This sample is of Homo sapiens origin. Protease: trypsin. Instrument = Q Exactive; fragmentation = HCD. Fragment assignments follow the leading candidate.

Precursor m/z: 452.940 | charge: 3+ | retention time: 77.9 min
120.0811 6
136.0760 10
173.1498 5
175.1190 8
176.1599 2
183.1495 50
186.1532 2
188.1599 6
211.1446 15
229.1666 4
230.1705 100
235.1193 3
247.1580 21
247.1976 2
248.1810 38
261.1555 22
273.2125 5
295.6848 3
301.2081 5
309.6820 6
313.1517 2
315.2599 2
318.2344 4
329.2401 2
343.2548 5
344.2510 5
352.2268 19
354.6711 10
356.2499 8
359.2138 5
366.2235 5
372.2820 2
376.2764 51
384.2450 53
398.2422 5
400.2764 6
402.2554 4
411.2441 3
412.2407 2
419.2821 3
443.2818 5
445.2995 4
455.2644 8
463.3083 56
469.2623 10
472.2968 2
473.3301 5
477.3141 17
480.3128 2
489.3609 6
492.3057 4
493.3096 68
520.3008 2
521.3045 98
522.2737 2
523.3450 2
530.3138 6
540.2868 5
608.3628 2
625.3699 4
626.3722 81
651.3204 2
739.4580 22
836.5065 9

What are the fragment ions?
| m/z | ion |
|---|---|
| 136.0760 | imm Y |
| 183.1495 | int(PL-CO) |
| 211.1446 | int(PL) |
| 230.1705 | cleaved tag |
| 235.1193 | int(HP) |
| 261.1555 | b3++ |
| 309.6820 | b4++ |
| 356.2499 | a2 |
| 366.2235 | b5++ |
| 376.2764 | y1 |
| 384.2450 | b2 |
| 445.2995 | y2-H2O |
| 463.3083 | y2 |
| 493.3096 | a3 |
| 521.3045 | b3 |
| 608.3628 | y3-H2O |
| 626.3722 | y3 |
| 739.4580 | y4 |
| 836.5065 | y5 |

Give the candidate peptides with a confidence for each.
(+229.16)-PGHPLYSK(+229.16) [0.99]

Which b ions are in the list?
b2, b3, b4 and b5.